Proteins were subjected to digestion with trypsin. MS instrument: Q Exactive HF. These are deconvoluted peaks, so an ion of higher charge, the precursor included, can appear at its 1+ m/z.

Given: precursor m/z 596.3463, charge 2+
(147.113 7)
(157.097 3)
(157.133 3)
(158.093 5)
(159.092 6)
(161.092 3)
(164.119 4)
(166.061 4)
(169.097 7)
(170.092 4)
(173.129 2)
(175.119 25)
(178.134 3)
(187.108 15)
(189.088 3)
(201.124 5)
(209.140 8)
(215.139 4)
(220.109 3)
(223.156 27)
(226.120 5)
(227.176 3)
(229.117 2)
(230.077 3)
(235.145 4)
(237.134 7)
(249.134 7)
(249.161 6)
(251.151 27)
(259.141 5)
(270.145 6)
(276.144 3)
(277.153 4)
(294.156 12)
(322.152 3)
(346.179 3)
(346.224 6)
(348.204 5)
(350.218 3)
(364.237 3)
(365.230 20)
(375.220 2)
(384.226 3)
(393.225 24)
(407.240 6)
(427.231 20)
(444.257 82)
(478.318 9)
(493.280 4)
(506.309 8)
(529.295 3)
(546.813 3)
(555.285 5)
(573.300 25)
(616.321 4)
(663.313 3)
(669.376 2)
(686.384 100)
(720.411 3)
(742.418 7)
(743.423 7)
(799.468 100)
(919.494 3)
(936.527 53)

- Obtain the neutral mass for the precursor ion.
  1190.678 Da, the result of (m/z minus 1.00728) times 2.

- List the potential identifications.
  1) VGVHLLEPATR: 99%

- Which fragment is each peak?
  157.097 → b2
158.093 → y1-NH3
169.097 → PA internal
175.119 → y1
209.140 → VH-CO internal
223.156 → HL-CO internal
227.176 → LL internal
237.134 → VH internal
251.151 → HL internal
259.141 → y2-NH3
270.145 → PAT internal
294.156 → GVH internal
350.218 → VHL internal
364.237 → HLL internal
365.230 → a4
393.225 → b4
407.240 → GVHL internal
427.231 → y4-NH3
444.257 → y4
478.318 → a5
493.280 → HLLE internal
506.309 → b5
546.813 → y10++
555.285 → y5-H2O
573.300 → y5
686.384 → y6
799.468 → y7
919.494 → y8-NH3
936.527 → y8

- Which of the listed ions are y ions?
  y1, y4, y5, y6, y7, y8 and y10.

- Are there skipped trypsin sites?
  The peptide contains none.

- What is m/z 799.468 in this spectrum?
  m/z 799.468 corresponds to y7, i.e. the last 7 residues (LLEPATR), charge 1+.

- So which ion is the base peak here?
  m/z 686.384 is due to y6, that is, the last 6 residues (LEPATR), charge 1+.